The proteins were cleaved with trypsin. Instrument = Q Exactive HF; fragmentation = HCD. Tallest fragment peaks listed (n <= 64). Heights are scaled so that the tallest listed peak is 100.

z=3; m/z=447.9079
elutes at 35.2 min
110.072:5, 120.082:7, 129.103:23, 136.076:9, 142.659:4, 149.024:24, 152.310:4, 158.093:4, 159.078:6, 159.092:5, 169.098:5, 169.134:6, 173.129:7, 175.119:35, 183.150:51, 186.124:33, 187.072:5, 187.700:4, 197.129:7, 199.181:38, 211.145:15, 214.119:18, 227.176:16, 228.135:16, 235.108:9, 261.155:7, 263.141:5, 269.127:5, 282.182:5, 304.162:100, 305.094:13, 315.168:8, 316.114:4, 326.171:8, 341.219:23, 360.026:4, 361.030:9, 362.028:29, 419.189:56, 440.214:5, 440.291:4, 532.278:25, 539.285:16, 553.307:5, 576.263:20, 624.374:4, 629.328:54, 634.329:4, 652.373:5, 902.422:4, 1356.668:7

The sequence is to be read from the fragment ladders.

Precursor m/z 447.9079 at 3+ works out to 1340.702 Da neutral mass.

y ladder from the C-terminus, baseline water + proton = 19.018:
y1 175.119: +156.101 = R
y2 304.162: +129.043 = E
y3 419.189: +115.027 = D
y4 532.278: +113.089 = L/I
y5 629.328: +97.050 = P
y ion 902.422: +273.094 = perhaps S + W (order unknown)
From the final y ion to the whole peptide (MH+): 439.29 = an unassigned stretch

The b series goes from the N-terminus, and its starting value is a proton (1.007):
b2 227.176: +226.169 = tentatively L/I + L/I
b3 341.219: +114.043 = N
b4 440.291: +99.072 = V

Partial sequence: [226.169]NV[273.094]PLDER. Read L as L or I.

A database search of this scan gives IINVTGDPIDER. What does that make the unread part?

II weighs 226.168, for the gap of 226.169.
TGD weighs 273.096, for the gap of 273.094.
Total: 1340.694 Da calculated, 1340.702 Da from the precursor.

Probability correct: 99%
What each peak is: y1-NH3 at 158.09; internal-TG at 159.08; y1 at 175.12; internal-PI-CO at 183.15; internal-NV-CO at 186.12; a2 at 199.18; internal-PI at 211.15; internal-NV at 214.12; b2 at 227.18; internal-IN at 228.14; y2 at 304.16; y5^2 at 315.17; internal-DPI at 326.17; b3 at 341.22; y3 at 419.19; b4 at 440.29; y4 at 532.28; y5 at 629.33; y8 at 902.42